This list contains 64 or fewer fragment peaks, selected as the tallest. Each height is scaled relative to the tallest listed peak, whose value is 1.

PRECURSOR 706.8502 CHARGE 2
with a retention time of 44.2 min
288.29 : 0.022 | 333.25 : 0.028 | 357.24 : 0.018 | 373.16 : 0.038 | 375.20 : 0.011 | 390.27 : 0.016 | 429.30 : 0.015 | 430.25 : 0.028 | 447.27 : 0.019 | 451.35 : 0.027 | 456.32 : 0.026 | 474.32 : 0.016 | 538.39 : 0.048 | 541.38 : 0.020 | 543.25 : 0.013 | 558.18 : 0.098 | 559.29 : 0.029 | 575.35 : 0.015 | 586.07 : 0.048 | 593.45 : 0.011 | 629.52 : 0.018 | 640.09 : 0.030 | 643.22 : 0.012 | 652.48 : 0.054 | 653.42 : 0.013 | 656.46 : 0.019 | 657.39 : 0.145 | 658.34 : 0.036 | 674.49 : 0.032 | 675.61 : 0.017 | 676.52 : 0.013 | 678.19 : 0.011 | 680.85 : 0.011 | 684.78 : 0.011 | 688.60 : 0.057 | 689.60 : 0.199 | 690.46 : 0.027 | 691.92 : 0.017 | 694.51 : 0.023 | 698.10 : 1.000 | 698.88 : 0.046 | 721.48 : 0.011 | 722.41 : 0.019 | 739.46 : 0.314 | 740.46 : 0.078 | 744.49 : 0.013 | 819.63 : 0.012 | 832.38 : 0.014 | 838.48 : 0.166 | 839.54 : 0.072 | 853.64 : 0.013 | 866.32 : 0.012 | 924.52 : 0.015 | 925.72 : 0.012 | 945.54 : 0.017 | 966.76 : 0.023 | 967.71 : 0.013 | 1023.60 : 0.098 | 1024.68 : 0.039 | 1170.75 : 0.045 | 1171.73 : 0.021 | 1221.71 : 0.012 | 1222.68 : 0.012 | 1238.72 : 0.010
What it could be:
* QNFGQVSNSYIR (confidence 0.99)
PTMs: none
Formula: C61H93N19O20
Calculated monoisotopic mass: 1411.6844 Da
Precursor mass error: +1.0 ppm
Intensity explained: 73%
Bond coverage: 8 of 11
Observed mass: 1411.686 Da
Order not shown by the fragments: Q1-N2, G4-Q5, I11-R12
Interpreted peaks:
288.29 y2
451.35 y3
538.39 y4
652.48 y5
739.46 y6
838.48 y7
1023.60 y9
1170.75 y10
586.07 y10²⁺
674.49 b6
373.16 b3-NH3
430.25 b4-NH3
558.18 b5-NH3
657.39 b6-NH3
698.10 parent-H2O²⁺
559.29 b5-NH3 13C
653.42 y5 13C
658.34 b6-NH3 13C
675.61 b6 13C
740.46 y6 13C
839.54 y7 13C
1024.68 y9 13C
1171.73 y10 13C

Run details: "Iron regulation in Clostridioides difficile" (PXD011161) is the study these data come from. The sample was prepared from Clostridioides difficile 050-P50-2011. Conditions of this sample: material: cells (cytoplasmic proteome); genotype: wild type; treatment: low iron; dose: 0.2 µM iron; time: exponential growth phase; medium: Clostridium difficile minimal medium (CDMM). The peptides come from proteins digested with trypsin. Spectra were acquired by CID fragmentation; the instrument was LTQ Orbitrap Elite. MS2 resolution: low (0.5 m/z tolerance).